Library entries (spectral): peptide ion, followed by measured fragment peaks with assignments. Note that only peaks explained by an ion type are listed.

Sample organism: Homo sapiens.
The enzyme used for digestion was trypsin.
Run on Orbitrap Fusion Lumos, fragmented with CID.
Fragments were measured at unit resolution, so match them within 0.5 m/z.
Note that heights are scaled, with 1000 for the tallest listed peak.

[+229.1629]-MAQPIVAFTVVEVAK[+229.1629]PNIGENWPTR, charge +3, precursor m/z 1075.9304
432.2 (96) "b2"
560.5 (337) "b3"
770.4 (113) "b5"
856.0 (143) "y13 2+"
869.5 (117) "b6"
920.9 (113) "y14 2+"
940.6 (107) "b7"
972.6 (157) "y8"
1022.1 (806) "b15 2+"
1170.4 (90) "y19-H2O 2+"
1179.3 (183) "y19 2+"
1183.6 (1000) "y10"
1184.6 (587) "y10 isotope"
1277.4 (243) "b20 2+"
1334.0 (598) "y22 2+"
1398.0 (172) "y23 2+"
1433.6 (233) "y24 2+"
1540.9 (128) "y11"
1541.8 (94) "y11 isotope"
1611.8 (125) "y12"
Confidence: 0.99

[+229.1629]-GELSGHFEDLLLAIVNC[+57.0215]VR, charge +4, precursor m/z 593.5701
380.9 (78) "y6 2+"
434.3 (64) "y3"
548.4 (358) "y4"
549.4 (101) "y4 isotope"
647.4 (372) "y5"
648.4 (85) "y5 isotope"
714.5 (372) "b11 2+"
760.4 (127) "y6"
761.5 (42) "y6 isotope"
771.1 (355) "b12 2+"
806.6 (1000) "b13 2+"
831.5 (65) "y7"
863.1 (232) "b14 2+"
Confidence: 0.99